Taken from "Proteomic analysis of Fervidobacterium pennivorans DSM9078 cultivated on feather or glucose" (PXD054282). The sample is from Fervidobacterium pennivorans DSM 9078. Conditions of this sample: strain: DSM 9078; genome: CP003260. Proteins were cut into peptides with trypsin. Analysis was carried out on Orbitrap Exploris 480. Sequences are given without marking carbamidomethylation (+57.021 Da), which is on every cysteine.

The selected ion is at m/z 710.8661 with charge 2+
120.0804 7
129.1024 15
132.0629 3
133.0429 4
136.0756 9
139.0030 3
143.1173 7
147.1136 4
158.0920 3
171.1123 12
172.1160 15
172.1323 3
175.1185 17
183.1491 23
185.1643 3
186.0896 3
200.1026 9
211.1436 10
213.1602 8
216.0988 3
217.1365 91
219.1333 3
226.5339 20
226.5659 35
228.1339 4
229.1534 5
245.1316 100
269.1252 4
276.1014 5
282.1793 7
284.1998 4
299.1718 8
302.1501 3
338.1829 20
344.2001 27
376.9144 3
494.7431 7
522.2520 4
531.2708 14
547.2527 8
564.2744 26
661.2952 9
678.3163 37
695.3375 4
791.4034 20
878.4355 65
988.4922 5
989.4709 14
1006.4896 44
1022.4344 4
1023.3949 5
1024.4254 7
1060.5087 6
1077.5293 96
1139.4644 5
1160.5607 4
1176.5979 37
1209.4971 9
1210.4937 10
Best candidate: MLVAQSINPEYR (confidence 0.99)
PTMs: none
Formula: C62H101N17O19S
Theoretical neutral mass: 1419.7180 Da
Matched intensity: 74%
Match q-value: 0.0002
Neutral mass: 1419.718 Da
Identified fragments: 245.1316 [b2], 1077.5293 [y9], 217.1365 [a2], 878.4355 [y7], 1006.4896 [y8], 1176.5979 [y10], 678.3163 [y5], 344.2001 [b3], 564.2744 [y4], 791.4034 [y6], 338.1829 [y2], 175.1185 [y1], 989.4709 [y8-NH3], 171.1123 [internal VA], 136.0756 [imm Y], 200.1026 [internal AQ], 661.2952 [y5-NH3], 547.2527 [y4-NH3], 299.1718 [internal VAQ], 213.1602 [internal LV], 494.7431 [y8-H2O²⁺], 143.1173 [internal VA-CO], 1060.5087 [y9-NH3], 988.4922 [y8-H2O], 228.1339 [internal IN], 185.1643 [internal LV-CO], 158.0920 [y1-NH3], 216.0988 [internal QS]